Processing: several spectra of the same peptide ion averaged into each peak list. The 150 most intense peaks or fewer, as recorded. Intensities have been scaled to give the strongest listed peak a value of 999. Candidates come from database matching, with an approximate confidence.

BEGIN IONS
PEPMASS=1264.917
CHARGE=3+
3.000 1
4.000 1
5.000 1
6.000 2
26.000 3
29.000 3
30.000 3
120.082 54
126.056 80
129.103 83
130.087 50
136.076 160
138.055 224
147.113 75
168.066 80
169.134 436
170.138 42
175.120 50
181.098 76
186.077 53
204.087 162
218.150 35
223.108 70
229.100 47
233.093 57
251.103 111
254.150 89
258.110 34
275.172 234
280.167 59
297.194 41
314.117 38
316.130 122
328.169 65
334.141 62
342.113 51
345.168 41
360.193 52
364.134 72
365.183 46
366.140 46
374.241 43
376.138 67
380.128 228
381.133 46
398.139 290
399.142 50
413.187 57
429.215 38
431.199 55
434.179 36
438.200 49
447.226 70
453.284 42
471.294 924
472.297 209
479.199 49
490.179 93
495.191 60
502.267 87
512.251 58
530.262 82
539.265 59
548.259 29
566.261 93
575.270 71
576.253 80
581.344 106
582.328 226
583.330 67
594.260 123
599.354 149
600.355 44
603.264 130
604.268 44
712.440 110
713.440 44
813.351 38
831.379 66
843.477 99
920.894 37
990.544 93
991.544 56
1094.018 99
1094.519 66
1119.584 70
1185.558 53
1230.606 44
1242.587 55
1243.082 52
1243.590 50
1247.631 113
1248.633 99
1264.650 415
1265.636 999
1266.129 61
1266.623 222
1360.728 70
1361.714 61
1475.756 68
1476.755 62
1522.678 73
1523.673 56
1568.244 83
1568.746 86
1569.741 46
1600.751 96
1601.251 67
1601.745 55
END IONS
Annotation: y1 +K 147.113; y2 +A 218.150; y3 +G 275.172; y4 +V 374.241; y5 +P 471.294; y6 +Q 599.354; y7 +I 712.440; y8 +M 843.477; y9 +F 990.544; y10 +E 1119.584; y12 +IQ 1360.728; y13 +D 1475.756; y22^2 1185.558; y23^2 +N 1242.587; b2 +YS 251.103; b3 +M[+15.9949] 398.139; b4 +P 495.191; b5 +V 594.260; y1-H2O 129.103; y1-NH3 130.087; y6-NH3 582.328; b2-H2O 233.093; b3-CH4SO 334.141; b3-H2O 380.128; b4-CH4SO 431.199; b5-CH4SO 530.262; b5-H2O 576.253; a2 223.108; a5 566.261; precursor-CH4SO^3 1243.590; internal PM 229.100; internal PVG 254.150; internal QE 258.110; internal VPM 328.169; internal PMM[+15.9949] 376.138; internal PMM[+15.9949]N 490.179; internal PMM[+15.9949]NI 603.264; imm F 120.082; imm Y 136.076; b3-H2O+i 381.133; b3+i 399.142; y5+i 472.297; y6-NH3+i 583.330; y6+i 600.355; internal PMM[+15.9949]NI+i 604.268; y7+i 713.440; y9+i 991.544; y23^2+i 1243.082; y12+i 1361.714; y13+i 1476.755
Top hit: YSM[+15.9949]PVPMM[+15.9949]NIINGGEHADN[+0.9840]NVDIQEFMIQPVGAK (0.30); or YSM[+15.9949]PVPM[+15.9949]MNIINGGEHADN[+0.9840]NVDIQEFMIQPVGAK (0.25); or YSM[+15.9949]PVPM[+15.9949]MNIINGGEHADNN[+0.9840]VDIQEFMIQPVGAK (0.25); or YSM[+15.9949]PVPM[+15.9949]MNIIN[+0.9840]GGEHADNNVDIQEFMIQPVGAK (0.15)
The site of the modification is ambiguous.
Protein: Enolase (eno, P0A6P9)
Protein positions: 144-177
Protein's organism: Escherichia coli

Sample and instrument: Sample: Escherichia coli. The technique used to fragment the peptides was HCD.